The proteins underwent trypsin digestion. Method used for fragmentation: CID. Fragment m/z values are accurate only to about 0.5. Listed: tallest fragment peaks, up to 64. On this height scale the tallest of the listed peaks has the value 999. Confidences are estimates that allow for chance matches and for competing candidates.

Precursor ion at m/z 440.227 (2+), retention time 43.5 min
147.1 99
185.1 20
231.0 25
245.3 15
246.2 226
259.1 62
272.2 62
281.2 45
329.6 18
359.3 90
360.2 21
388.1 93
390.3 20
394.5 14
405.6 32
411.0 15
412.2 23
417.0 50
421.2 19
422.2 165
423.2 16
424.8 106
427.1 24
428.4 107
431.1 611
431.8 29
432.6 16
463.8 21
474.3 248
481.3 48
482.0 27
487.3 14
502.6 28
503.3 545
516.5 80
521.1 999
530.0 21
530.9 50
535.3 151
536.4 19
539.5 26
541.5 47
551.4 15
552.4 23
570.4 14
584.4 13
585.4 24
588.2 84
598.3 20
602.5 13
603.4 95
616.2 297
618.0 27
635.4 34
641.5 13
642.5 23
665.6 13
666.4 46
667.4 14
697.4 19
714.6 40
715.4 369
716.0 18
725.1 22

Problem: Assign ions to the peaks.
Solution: 147.1 -> y1 | 246.2 -> y2 | 259.1 -> b2-18 | 359.3 -> y3 | 360.2 -> y3 13C | 388.1 -> b3-18 | 431.1 -> precursor-18^2+ | 474.3 -> y4 | 521.1 -> b4 | 603.4 -> y5 | 616.2 -> b5-18 | 715.4 -> b6-18

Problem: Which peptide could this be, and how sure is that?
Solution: EFEDIVK (0.98)